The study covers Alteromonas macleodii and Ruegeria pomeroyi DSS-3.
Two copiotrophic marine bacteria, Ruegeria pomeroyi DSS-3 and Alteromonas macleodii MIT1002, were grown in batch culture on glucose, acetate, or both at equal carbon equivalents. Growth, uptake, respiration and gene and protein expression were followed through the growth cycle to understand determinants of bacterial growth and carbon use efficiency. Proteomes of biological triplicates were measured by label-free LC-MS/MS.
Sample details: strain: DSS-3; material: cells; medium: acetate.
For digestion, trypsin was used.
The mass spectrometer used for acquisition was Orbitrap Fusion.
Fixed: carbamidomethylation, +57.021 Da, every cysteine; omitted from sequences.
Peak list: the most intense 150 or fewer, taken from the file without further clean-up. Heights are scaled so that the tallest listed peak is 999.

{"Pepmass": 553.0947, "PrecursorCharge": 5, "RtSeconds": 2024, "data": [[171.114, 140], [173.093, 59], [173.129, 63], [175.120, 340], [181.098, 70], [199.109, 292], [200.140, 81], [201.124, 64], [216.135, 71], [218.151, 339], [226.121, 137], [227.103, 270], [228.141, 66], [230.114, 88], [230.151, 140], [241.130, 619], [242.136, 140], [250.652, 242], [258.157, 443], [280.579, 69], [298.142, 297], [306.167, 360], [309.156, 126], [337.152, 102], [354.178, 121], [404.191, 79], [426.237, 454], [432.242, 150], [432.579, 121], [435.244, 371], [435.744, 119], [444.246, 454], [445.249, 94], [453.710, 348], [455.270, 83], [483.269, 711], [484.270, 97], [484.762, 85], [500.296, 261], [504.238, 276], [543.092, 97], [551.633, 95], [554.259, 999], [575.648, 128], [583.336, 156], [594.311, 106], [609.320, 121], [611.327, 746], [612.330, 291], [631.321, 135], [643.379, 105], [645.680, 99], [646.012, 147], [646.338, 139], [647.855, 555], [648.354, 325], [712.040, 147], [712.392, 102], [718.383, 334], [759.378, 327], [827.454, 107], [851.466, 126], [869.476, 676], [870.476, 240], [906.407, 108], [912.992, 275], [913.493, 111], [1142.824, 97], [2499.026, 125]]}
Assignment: TRPQQPTQTAETKPEAKPEAKPEAK, 0.90
PTMs: none
Formula: C118H197N35O41
Monoisotopic mass: 2760.4406 Da
Explained intensity: 64%
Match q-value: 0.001
Protein: TonB domain protein, putative (SPO3110, Q5LNU3)
Observed mass: 2760.437 Da
What each peak is: 611.327 (b5), 483.269 (b4), 869.476 (y8), 241.130 (b2-NH3), 647.855 (y12++), 426.237 (y4-H2O), 444.246 (y4), 258.157 (b2), 435.244 (y8++), 306.167 (b5++), 218.151 (y2), 648.354 (y12++ isotope), 298.142 (internal PEA), 199.109 (internal PT), 612.330 (b5 isotope), 912.992 (y17++), 227.103 (internal PE), 870.476 (y8 isotope), 583.336 (a5), 432.242 (y12+++), 230.151 (internal TK), 171.114 (internal PT-CO), 242.136 (b4++), 226.121 (internal PQ), 851.466 (y8-H2O), 354.178 (internal PQQ), 432.579 (y12+++ isotope), 435.744 (y8++ isotope), 913.493 (y17++ isotope), 643.379 (y6), 484.270 (b4 isotope), 445.249 (y4 isotope), 230.114 (internal TQ), 200.140 (y2-H2O), 181.098 (internal PT-H2O), 201.124 (y2-NH3), 173.093 (internal TA)